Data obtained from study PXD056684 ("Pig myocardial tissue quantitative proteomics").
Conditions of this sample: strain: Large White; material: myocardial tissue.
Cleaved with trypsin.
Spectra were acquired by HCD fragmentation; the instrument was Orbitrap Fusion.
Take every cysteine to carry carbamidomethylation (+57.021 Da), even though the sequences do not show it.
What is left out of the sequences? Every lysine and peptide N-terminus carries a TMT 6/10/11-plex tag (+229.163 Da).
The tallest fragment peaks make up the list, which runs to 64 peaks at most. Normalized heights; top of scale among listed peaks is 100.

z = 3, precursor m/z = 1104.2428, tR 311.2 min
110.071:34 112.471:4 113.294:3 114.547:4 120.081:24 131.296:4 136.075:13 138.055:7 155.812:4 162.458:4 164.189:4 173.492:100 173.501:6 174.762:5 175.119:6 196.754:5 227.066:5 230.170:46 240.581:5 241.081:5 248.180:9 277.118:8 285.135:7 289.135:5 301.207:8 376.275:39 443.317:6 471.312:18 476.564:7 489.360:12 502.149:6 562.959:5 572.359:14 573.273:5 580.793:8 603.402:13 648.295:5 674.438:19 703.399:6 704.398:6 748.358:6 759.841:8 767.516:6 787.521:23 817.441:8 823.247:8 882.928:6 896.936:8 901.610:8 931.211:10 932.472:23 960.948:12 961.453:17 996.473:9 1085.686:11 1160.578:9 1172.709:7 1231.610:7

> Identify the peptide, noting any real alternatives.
{"AGLTMNDIDAFEFHEAFSGQILANLK": "99%"}

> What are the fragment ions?
  376.275 y1+ +K
  489.360 y2+ +L
  603.402 y3+ +N
  674.438 y4+ +A
  787.521 y5+ +L
  1085.686 y8+ +GQI
  1172.709 y9+ +S
  301.207 b1+ +A
  471.312 b3+ +GL
  572.359 b4+ +T
  703.399 b5+ +M
  817.441 b6+ +N
  932.472 b7+ +D
  1160.578 b9+ +ID
  1231.610 b10+ +A
  960.948 b15++
  996.473 b16++ +A
  443.317 a3+
  277.118 internal FE
  285.135 internal FH
  110.071 immonium H
  120.081 immonium F
  230.170 tag ion
  961.453 b15++ isotope

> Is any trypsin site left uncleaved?
There are none.